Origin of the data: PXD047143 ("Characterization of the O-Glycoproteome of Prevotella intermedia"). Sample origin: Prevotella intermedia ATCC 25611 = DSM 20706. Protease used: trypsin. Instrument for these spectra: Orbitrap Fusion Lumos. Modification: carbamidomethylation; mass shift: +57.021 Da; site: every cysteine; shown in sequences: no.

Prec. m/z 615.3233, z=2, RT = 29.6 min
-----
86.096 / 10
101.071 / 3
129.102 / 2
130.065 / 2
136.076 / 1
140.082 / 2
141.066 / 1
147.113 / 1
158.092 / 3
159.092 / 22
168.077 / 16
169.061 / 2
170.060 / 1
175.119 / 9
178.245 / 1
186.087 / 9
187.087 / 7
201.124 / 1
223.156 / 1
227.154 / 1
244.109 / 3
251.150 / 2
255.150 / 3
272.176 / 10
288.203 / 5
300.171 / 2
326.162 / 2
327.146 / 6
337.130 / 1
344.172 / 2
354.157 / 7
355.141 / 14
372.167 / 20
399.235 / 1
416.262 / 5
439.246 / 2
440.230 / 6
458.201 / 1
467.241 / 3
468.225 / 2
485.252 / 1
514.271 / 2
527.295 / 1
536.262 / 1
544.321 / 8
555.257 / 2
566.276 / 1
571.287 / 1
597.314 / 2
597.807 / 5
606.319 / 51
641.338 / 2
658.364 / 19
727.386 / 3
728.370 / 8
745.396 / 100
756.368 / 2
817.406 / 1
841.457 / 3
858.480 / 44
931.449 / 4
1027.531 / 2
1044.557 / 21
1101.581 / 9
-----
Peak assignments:
175.12,y1
288.20,y2
416.26,y3
544.32,y4
658.36,y5
745.40,y6
858.48,y7
1044.56,y8
1101.58,y9
186.09,b2
372.17,b3
485.25,b4
399.24,y3-NH3
527.30,y4-NH3
641.34,y5-NH3
727.39,y6-H2O
728.37,y6-NH3
841.46,y7-NH3
1027.53,y8-NH3
514.27,y8-NH3++
168.08,b2-H2O
169.06,b2-NH3
354.16,b3-H2O
355.14,b3-NH3
467.24,b4-H2O
468.23,b4-NH3
555.26,b5-NH3
101.07,a1
158.09,a2
344.17,a3
606.32,parent-H2O++
201.12,internal IS
244.11,internal GW
272.18,internal WI-CO
300.17,internal WI
458.20,internal SNQQ
86.10,imm(L/I)
159.09,imm(W)
Putative peptide: QGWISNQQLR
P(correct): 0.99
Modifications: none
Calculated monoisotopic mass: 1228.6313 Da
Precursor error: +0.6 ppm
Cleavages seen: 9 of 9
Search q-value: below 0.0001
Precursor neutral mass: 1228.632 Da